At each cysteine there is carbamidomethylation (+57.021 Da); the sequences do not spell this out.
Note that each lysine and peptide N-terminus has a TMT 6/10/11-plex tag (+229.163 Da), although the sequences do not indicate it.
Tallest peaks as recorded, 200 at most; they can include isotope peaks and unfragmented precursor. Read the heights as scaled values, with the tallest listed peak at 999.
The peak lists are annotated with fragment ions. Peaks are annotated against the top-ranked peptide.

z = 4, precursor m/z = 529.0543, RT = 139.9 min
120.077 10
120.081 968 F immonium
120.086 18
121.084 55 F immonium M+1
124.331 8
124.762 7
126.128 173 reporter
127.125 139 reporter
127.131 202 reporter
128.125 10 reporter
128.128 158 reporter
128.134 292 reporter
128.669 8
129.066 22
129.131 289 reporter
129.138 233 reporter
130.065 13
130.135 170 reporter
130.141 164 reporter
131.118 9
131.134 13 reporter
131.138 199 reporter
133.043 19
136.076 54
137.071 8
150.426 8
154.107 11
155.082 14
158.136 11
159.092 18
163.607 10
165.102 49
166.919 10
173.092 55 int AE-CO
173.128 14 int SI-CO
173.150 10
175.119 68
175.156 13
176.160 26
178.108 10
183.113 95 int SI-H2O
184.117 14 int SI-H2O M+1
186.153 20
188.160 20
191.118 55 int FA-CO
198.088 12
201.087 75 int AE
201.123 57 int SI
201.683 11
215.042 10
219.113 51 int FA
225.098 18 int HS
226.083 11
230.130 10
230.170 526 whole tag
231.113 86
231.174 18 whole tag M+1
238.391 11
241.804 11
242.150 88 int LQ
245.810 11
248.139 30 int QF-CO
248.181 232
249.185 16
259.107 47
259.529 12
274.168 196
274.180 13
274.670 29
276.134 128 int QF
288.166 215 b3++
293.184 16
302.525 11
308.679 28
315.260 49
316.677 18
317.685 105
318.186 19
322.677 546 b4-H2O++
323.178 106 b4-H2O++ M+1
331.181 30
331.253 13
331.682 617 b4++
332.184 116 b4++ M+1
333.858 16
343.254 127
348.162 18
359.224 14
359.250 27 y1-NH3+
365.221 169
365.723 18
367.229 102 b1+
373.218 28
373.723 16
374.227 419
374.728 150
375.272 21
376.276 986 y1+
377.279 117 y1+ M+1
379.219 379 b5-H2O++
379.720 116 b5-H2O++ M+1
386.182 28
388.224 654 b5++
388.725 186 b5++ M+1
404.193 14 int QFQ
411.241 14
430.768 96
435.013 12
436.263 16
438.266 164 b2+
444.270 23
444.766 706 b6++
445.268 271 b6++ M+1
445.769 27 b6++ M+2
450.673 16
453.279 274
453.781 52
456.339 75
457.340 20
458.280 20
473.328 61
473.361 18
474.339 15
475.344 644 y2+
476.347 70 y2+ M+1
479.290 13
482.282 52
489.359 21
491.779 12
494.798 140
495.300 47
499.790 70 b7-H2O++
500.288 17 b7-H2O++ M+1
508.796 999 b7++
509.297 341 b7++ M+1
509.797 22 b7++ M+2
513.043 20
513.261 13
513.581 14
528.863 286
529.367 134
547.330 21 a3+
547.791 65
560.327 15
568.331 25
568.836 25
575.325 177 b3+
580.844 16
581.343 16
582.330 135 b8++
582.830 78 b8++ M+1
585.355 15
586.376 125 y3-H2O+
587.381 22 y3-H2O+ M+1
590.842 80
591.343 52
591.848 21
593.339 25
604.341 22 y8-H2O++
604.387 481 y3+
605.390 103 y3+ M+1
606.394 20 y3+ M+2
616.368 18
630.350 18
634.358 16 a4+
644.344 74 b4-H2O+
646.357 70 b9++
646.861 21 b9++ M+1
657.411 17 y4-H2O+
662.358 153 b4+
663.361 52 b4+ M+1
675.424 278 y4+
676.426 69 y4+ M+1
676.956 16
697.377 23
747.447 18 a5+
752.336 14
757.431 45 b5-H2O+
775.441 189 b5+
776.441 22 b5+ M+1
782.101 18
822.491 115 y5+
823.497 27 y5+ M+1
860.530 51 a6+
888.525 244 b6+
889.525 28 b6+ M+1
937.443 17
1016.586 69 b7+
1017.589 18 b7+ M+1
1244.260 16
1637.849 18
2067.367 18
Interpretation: HAHSILQFQFAEVK
Probability correct: 0.99
Also possible: nothing close
Mass error: -0.2 ppm
Bond coverage: 13 of 13
From protein: Leucine-rich repeat flightless-interacting protein 1 (LRRFIP1, Q32MZ4)

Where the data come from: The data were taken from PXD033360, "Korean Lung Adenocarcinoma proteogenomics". Taxonomy: Homo sapiens. Recorded for this sample: material: lung tissue; clinical group: never-smoker lung adenocarcinoma without EGFR or ALK alteration; extract: tryptic peptides, high-pH reversed-phase fraction, global proteome; fraction: 15. The protease here was trypsin. Acquisition: HCD on Q Exactive.